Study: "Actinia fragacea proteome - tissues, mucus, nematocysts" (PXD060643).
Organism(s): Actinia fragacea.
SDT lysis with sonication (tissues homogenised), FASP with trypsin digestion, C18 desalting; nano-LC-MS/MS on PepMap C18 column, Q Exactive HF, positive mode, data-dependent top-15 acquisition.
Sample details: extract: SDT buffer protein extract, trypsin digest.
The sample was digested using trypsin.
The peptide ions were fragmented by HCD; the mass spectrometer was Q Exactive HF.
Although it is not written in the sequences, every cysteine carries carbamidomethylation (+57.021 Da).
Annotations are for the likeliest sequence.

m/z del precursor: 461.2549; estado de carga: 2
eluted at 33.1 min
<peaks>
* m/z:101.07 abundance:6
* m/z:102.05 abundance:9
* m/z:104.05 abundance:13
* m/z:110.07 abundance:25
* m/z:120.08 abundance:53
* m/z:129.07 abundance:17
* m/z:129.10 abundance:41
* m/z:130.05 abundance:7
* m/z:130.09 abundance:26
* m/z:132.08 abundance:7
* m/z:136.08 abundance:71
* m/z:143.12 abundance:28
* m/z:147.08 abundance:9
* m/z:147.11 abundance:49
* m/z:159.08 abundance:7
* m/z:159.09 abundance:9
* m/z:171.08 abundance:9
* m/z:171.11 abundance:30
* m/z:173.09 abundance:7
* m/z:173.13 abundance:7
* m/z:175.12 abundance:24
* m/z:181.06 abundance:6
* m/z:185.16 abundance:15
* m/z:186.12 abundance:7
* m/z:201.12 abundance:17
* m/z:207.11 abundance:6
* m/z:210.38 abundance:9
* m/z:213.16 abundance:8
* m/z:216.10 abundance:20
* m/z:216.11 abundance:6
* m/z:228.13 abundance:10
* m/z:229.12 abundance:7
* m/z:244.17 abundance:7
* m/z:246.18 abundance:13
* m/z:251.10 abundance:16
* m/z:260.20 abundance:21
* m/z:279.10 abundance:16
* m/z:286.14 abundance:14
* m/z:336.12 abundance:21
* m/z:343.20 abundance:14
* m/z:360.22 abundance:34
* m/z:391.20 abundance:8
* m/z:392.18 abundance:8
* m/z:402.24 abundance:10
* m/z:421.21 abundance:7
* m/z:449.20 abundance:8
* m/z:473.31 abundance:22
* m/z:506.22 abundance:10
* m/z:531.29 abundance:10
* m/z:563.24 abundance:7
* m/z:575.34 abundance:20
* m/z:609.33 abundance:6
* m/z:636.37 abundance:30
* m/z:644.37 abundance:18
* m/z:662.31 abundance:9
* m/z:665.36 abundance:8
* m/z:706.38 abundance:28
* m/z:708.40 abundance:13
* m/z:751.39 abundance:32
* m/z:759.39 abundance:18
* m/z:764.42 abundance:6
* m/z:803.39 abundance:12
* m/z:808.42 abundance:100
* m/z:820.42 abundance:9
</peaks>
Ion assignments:
  147.11 y(1) +K
  246.18 y(2) +V
  360.22 y(3) +N
  473.31 y(4) +L
  636.37 y(5) +Y
  751.39 y(6) +D
  808.42 y(7) +G
  171.11 b(2) +LG
  286.14 b(3) +D
  449.20 b(4) +Y
  129.10 y(1)-H2O
  130.09 y(1)-NH3
  343.20 y(3)-NH3
  143.12 a(2)
  421.21 a(4)
  228.13 int. LN
  251.10 int. DY-CO
  279.10 int. DY
  336.12 int. GDY
  391.20 int. YLN
  506.22 int. DYLN
  136.08 imm Y
Call: LGDYLNVK (99%)
Modified residues: none
Molecular formula: C42H68N10O13
Calculated monoisotopic mass: 920.4967 Da
Backbone bonds with an ion: 7 of 7
From protein: RNA helicase (LOC116293930, A0A6P8HNP3)
Protein positions: 129-136
Stretches of unproven order: none